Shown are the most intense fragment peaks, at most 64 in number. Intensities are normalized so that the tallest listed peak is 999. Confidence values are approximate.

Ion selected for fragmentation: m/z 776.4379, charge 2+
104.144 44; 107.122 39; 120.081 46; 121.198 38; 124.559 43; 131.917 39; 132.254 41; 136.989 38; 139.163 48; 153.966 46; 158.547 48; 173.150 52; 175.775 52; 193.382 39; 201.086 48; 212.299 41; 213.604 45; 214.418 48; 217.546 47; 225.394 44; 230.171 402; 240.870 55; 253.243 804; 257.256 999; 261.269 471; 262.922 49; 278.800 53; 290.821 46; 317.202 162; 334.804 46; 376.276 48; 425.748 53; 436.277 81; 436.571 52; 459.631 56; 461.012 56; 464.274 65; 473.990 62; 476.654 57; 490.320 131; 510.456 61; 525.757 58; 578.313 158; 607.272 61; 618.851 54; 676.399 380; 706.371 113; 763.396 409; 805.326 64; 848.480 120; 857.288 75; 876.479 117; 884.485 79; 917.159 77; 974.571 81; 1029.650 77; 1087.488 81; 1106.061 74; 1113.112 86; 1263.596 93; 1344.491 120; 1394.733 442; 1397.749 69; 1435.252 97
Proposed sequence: [TMT6plex]-SFNQGIWNK[TMT6plex] (99%)
Modifications: a TMT 6/10/11-plex tag on the N-terminus and a TMT 6/10/11-plex tag on K9
Elemental formula: C66[13C]8H112N16[15N]2O18
Monoisotopic mass: 1550.8611 Da
Matched intensity: 30%
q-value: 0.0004
Measured neutral mass: 1550.861 Da
Peaks accounted for:
- imm F, 120.081
- cleaved tag, 230.171
- b1, 317.202
- y1, 376.276
- a2, 436.277
- b2, 464.274
- y2, 490.320
- b3, 578.313
- y3, 676.399
- b4, 706.371
- b5, 763.396
- a6, 848.480
- b6, 876.479
- y6, 974.571

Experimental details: The sample material stems from Mytilus galloprovincialis. The protease used was trypsin. Note that the instrument was LTQ Orbitrap Elite.